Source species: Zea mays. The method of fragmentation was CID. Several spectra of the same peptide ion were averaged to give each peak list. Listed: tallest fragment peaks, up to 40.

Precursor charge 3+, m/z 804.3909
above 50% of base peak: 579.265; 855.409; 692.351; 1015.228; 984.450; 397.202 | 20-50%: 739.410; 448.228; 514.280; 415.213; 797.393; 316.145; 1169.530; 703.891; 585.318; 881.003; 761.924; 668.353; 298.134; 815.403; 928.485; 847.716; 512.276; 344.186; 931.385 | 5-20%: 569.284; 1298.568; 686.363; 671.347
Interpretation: DLSVVATEIGQEGQEYLMMAAR
Match confidence: firm
Other possibilities: n/a
Modified residues: none
Calculated mass: 2410.1508 Da
Explained intensity: 70%
Backbone bonds with an ion: 14 of 21
Fragment matches:
298.13  b3-H2O
316.15  b3
397.20  b4-H2O
415.21  b4
448.23  y4
514.28  b5
579.27  y5
585.32  b6
668.35  b7-H2O
686.36  b7
692.35  y6
797.39  b8-H2O
815.40  b8
855.41  y7
928.49  b9
984.45  y8
1169.53  y10
1298.57  y11